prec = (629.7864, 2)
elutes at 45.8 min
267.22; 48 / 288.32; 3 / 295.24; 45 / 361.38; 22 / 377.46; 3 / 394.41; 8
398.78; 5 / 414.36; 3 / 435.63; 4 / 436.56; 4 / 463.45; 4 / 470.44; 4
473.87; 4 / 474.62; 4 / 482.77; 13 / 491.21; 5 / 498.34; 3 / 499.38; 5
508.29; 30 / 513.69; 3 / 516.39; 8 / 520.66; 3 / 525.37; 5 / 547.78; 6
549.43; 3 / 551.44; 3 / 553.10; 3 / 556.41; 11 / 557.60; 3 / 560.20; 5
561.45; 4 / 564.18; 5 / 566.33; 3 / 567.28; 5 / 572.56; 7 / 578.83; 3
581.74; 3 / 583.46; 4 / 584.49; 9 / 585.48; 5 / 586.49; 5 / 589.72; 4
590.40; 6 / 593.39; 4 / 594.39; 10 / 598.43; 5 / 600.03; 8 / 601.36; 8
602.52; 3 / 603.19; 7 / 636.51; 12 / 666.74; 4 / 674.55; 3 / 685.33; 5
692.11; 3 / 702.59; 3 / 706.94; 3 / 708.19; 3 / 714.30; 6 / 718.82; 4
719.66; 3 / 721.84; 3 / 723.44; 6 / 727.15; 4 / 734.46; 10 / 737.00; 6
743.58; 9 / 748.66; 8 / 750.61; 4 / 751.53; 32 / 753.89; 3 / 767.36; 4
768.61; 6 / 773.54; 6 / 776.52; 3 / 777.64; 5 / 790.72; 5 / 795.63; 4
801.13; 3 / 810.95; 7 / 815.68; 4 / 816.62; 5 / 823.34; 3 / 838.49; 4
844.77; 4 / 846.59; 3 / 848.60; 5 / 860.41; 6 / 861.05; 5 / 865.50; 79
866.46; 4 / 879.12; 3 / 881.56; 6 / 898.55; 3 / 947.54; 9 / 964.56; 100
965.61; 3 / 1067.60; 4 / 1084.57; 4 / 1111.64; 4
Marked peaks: 361.38 = y2; 636.51 = y4; 751.53 = y5; 865.50 = y6; 964.56 = y7; 482.77 = y7++; 1111.64 = y8; 556.41 = y8++; 295.24 = b2; 394.41 = b3; 898.55 = b7; 1084.57 = b8; 947.54 = y7-NH3; 881.56 = b7-NH3; 1067.60 = b8-NH3; 267.22 = a2; 508.29 = b4 or y3; 734.46 = b6-NH3 or y5-NH3; 866.46 = y6 M+1; 965.61 = y7 M+1
ID: FFVNDQFWR (99%)
Chemical formula: C62H79N15O14
Error: -27.7 ppm
Backbone bonds with an ion: 7 of 8
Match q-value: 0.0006
Species: Homo sapiens
Termini: one end was not made by the enzyme
Order taken from the database: Q6-F7

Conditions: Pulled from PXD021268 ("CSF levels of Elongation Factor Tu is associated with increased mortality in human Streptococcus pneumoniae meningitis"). Source species: Homo sapiens. The digesting enzyme was trypsin. Mass spectrometer: LTQ Orbitrap. Fragmentation method: CID. Expect fragment mass errors of up to 0.5 m/z.